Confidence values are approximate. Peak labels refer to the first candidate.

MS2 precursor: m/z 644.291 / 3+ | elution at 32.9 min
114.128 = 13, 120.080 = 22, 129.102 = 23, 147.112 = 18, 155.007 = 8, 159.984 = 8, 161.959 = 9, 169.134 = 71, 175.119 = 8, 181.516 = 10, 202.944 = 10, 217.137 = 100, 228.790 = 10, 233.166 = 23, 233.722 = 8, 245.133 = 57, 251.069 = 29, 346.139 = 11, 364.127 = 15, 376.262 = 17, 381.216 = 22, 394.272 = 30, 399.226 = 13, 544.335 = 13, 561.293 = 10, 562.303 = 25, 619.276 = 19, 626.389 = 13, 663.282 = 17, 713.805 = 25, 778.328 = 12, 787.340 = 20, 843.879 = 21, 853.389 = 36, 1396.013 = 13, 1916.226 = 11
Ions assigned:
y1	147.112
y6	619.276
y8	853.389
y12(2+)	663.282
y13(2+)	713.805
y14(2+)	787.340
y15(2+)	843.879
b2	245.133
y1-18	129.102
y14-18(2+)	778.328
a2	217.137
F immonium	120.080
Proposed peptides:
1. IMLFTNEDNPHGNDS[Formyl]AK | speculative
Observed mass: 1929.851 Da

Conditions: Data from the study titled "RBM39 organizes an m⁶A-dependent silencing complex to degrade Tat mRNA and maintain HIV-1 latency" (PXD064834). The sample was sourced from Homo sapiens. Conditions of this sample: strain: J-Lat 10.6 (latently HIV-1-infected Jurkat); material: cell lysate; extract: RNA pull-down eluate. The enzyme used for digestion was trypsin. The peptide ions were fragmented by HCD; the mass spectrometer was Orbitrap Fusion Lumos.